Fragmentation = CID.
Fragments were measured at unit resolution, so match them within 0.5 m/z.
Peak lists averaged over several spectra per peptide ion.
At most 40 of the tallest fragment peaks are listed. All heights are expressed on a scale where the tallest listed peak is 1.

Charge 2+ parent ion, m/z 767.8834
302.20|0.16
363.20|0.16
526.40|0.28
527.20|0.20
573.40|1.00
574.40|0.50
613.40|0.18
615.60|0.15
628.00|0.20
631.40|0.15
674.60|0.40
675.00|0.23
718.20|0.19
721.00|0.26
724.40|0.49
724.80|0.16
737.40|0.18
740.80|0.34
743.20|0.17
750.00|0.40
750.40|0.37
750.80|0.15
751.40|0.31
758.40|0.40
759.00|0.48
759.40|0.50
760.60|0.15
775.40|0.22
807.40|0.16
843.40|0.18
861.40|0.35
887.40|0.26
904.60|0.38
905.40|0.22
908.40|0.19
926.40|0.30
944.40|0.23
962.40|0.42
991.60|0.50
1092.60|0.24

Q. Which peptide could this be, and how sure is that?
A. ELAETSETTPITSR, probability 0.99

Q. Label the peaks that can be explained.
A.
mz,ion
363.20,y3
526.40,b5-H2O
573.40,y5
574.40,y5 13C
613.40,b6-H2O
631.40,b6
674.60,y6
759.00,p-H2O^2
775.40,y7
843.40,b8-H2O
861.40,b8
887.40,y8-NH3
904.60,y8
905.40,y8 13C
944.40,b9-H2O
962.40,b9
991.60,y9
1092.60,y10